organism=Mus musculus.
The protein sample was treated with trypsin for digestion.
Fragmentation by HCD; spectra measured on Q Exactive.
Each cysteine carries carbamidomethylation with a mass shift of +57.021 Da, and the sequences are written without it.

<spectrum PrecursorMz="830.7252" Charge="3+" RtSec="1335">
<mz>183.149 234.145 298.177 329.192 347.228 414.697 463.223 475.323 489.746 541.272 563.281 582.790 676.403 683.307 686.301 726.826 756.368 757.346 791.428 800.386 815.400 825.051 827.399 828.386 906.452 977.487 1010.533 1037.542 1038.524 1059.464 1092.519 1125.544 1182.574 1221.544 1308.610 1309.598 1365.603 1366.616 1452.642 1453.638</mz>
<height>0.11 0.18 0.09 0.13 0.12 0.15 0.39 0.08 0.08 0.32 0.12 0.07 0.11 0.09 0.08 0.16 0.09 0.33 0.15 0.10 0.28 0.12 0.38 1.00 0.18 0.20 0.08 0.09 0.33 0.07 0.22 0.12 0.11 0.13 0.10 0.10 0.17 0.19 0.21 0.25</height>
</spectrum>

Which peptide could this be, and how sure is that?
TARPN[Deamidated]SEAPLSGSEDADDSNKLSK
Certainty: confident, 98%

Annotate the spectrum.
y2 at 234.145, y3 at 347.228, y4 at 475.323, y6 at 676.403, y7 at 791.428, y8 at 906.452, y9 at 977.487, y10 at 1092.519, y11 at 1221.544, y12 at 1308.610, y13 at 1365.603, y13^2 at 683.307, y14 at 1452.642, y14^2 at 726.826, b3 at 329.192, b5 at 541.272, b7 at 757.346, b8 at 828.386, b8^2 at 414.697, b9^2 at 463.223, b10 at 1038.524, b11 at 1125.544, b11^2 at 563.281, b12 at 1182.574, b12-H2O^2 at 582.790, a8 at 800.386, a10 at 1010.533, precursor-NH3^3 at 825.051, int PLS at 298.177, y13 13C at 1366.616, y14 13C at 1453.638

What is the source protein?
Eukaryotic translation initiation factor 5B (Eif5b, Q05D44), residues 127 to 150.

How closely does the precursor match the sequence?
Error +0.8 ppm vs. calculated m/z 830.7245.

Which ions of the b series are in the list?
b3, b5, b7, b8, b9, b10, b11 and b12.

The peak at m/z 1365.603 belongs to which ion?
The identity of the m/z 1365.603 peak is y13: the last 13 residues (GSEDADDSNKLSK), charge 1+.